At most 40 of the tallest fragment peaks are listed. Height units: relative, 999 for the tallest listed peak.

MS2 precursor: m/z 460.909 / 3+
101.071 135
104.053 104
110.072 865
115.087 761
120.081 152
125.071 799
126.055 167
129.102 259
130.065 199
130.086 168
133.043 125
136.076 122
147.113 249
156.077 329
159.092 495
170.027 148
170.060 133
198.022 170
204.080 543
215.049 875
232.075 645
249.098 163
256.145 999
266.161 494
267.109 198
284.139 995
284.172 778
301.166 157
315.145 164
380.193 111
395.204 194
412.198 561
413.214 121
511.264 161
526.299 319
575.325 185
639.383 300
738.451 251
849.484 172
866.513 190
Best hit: GACPWQVLLEHK [99%]
PTMs: none
Calculated monoisotopic mass: 1379.7020 Da
Explained intensity: 70%
Cleavages seen: 8 of 11
Precursor neutral mass: 1379.705 Da
Order not shown by the fragments: G1-C3, P4-W5
Marked peaks:
101.071 → a2
110.072 → H immonium
129.102 → y1-H2O
130.086 → y1-NH3
147.113 → y1
159.092 → W immonium
204.080 → a3
232.075 → b3
249.098 → int. EH-H2O
256.145 → int. PW-CO
266.161 → y2-H2O
267.109 → int. EH
284.139 → int. PW
284.172 → y2
315.145 → int. WQ
380.193 → int. LEH
395.204 → y3-H2O
412.198 → int. PWQ
413.214 → y3
511.264 → int. PWQV
526.299 → y4
575.325 → y9 2+
639.383 → y5
738.451 → y6
849.484 → y7-NH3
866.513 → y7

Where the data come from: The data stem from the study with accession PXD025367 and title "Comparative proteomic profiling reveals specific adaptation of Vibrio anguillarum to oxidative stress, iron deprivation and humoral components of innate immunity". Conditions of this sample: organism: Vibrio anguillarum. enzyme=trypsin. Measured on Q Exactive (HCD).